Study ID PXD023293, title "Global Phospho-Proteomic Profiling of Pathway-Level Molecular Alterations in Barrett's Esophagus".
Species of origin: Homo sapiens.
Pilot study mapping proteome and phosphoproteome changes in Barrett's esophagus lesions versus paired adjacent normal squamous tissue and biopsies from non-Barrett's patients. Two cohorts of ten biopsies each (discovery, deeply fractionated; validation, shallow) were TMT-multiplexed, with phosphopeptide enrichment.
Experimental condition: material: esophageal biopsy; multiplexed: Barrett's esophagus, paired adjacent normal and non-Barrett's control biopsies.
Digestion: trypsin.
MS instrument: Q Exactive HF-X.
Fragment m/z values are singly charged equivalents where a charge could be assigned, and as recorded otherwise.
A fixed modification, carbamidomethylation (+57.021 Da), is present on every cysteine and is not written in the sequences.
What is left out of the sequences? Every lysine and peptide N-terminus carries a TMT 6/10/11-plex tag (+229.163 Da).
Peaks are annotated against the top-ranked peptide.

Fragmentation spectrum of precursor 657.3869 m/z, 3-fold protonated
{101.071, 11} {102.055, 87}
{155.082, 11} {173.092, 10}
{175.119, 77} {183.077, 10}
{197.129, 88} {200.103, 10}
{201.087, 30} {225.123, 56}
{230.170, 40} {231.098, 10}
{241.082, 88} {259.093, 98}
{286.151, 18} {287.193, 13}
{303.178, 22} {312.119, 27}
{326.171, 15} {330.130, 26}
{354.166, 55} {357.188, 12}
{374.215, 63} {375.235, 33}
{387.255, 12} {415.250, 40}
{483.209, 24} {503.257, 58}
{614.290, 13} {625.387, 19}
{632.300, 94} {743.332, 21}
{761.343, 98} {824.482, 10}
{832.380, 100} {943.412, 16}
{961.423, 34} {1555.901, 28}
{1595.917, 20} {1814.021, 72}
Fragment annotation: 175.119 = y1, 375.235 = y3, 1555.901 = y12, 287.193 = b1, 415.250 = b2, 625.387 = b4, 824.482 = b6, 1595.917 = b11, 387.255 = a2, 101.071 = immonium Q, 102.055 = immonium E, 230.170 = cleaved tag
First choice: GQPLQAAVEKDSLR
Assignment confidence: 0.90
Mods: only the fixed ones
Formula: C80[13C]8H150N22[15N]2O26
Calculated monoisotopic mass: 1969.1362 Da
Error: +1.3 ppm
Bond coverage: 6 of 13
Source protein: Glutamate-rich protein 5 (ERICH5, Q6P6B1)
Neutral mass: 1969.139 Da
Residues the ladder does not order: P3-L4, Q5-A6, A7-D11, S12-L13